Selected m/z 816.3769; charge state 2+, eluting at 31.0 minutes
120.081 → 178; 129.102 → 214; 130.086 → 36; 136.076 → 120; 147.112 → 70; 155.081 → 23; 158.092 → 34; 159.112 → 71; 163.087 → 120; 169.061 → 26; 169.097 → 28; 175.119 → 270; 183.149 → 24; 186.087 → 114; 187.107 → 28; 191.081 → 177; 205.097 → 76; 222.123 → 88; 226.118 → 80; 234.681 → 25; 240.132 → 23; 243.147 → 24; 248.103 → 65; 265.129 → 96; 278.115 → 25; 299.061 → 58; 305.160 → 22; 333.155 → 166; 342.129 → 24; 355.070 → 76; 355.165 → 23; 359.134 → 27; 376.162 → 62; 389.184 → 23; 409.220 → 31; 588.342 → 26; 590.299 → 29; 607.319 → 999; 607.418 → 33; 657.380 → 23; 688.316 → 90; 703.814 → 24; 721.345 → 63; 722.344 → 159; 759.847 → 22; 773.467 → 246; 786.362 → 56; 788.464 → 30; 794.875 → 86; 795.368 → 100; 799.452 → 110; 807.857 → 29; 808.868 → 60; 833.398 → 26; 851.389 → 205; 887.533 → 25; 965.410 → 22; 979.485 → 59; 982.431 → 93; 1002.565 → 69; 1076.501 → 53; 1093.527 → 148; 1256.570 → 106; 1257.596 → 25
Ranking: {"[Carbamyl]-FGQYNKEDPTSFR": 0.99}
Mods: carbamylation on the N-terminus | Molecular formula: C72H102N20O24 | Precursor error: +1.0 ppm | Intensity explained: 55% | Bond coverage: 10 of 12 | Taxon: Homo sapiens | Precursor neutral mass: 1630.739 Da | Order not shown by the fragments: P9-T10, S11-F12
Fragment assignments: immonium F 120.081, immonium Y 136.076, y1-NH3+ 158.092, a1+ 163.087, y1+ 175.119, int. GQ 186.087, b1+ 191.081, int. NK 243.147, b2+ 248.103, int. YN 278.115, y2-NH3+ 305.160, int. EDP 342.129, b3-NH3+ 359.134, b3+ 376.162, y3+ 409.220, y5-NH3+ 590.299, y5+ 607.319, y12++ 721.345, y6+ 722.344, parent-NH3++ 807.857, y7+ 851.389, y8+ 979.485, y9-NH3+ 1076.501, y9+ 1093.527

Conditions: The material is from Homo sapiens. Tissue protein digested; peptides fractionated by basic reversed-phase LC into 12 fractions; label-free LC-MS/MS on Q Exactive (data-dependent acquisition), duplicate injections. The sample: material: lung tissue; clinical group: lung squamous cell carcinoma tumor; method: label-free LC-MS/MS, Q Exactive, basic reversed-phase fractionation; fraction: bRPLC fraction 11. The peptides come from proteins digested with trypsin. The spectra were recorded with HCD fragmentation.